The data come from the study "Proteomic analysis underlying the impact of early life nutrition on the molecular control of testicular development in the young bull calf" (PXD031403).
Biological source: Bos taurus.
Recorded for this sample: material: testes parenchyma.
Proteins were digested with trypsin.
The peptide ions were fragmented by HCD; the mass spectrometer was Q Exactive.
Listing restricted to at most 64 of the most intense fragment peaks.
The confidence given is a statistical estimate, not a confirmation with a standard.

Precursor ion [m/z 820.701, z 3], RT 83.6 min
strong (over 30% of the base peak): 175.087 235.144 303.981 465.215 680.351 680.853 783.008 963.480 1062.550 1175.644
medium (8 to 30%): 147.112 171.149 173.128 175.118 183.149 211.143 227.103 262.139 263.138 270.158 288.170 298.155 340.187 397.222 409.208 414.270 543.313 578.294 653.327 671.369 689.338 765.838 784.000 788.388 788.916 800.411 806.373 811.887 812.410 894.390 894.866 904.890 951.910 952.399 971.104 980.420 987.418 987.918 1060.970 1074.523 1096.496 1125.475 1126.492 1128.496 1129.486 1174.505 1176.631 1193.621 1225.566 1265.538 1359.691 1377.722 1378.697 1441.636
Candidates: {"LPEFADWAHQHGDTSDIMFDK": 0.99}
Molecular formula: C110H154N28O35S
Monoisotopic mass: 2459.0852 Da
Backbone bonds with an ion: 13 of 20
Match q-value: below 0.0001
Residues whose order the peaks leave open: W7-A8, H9-Q10, G12-D16, I17-M18
What each peak is:
147.112 → y1
183.149 → a2
211.143 → b2
262.139 → y2
340.187 → b3
409.208 → y3
653.327 → y5
765.838 → y13^2+
783.008 → y20^3+
894.390 → y15^2+
951.910 → y16^2+
952.399 → b17-NH3^2+
987.418 → y17^2+
987.918 → y17^2+ isotope
1060.970 → y18^2+
1125.475 → y19^2+
1128.496 → y10
1265.538 → y11